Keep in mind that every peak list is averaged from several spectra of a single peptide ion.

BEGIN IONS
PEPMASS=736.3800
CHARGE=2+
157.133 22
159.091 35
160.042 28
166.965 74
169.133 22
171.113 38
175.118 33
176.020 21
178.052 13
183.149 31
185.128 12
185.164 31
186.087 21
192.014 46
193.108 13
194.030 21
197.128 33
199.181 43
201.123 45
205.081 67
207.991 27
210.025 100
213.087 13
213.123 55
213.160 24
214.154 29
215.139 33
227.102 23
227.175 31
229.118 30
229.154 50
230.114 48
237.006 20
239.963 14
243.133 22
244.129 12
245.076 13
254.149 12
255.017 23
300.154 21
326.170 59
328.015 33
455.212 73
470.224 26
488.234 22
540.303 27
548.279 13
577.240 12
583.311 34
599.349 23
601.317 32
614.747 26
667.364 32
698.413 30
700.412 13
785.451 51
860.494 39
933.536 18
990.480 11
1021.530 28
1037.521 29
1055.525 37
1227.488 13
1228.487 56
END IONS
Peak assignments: 205.081 = y2 +AD, 185.128 = b2 +IA, 300.154 = b3 +D, 488.234 = b5 +TS, 601.317 = b6 +L, 1055.525 = b10, 470.224 = b5-H2O, 583.311 = b6-H2O, 1037.521 = b10-H2O, 157.133 = a2
Best hit: IADTSLPLDELVAD [90%]
Calculated monoisotopic mass: 1470.7454 Da; Backbone bonds with an ion: 6 of 13

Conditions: The sample under study is from Escherichia coli. Note that fragmentation was by HCD.